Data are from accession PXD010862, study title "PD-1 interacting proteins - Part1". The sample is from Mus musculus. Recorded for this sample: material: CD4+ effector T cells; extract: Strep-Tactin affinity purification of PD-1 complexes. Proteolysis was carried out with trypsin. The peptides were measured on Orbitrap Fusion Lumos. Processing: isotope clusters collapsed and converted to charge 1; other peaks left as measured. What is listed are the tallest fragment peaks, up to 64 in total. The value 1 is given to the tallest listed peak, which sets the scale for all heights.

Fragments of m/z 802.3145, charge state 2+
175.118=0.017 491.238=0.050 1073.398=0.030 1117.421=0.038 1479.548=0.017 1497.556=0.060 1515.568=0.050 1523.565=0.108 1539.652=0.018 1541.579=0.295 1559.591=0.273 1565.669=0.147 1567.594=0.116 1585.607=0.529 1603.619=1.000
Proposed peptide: ELEDATETADAMNR plus a calcium ion in place of two protons (+37.947 Da), site not determined
Reliability: 40%
Next best: something unlisted (60%)
Marked peaks: 175.118 -> y1, 491.238 -> y4, 1603.619 -> precursor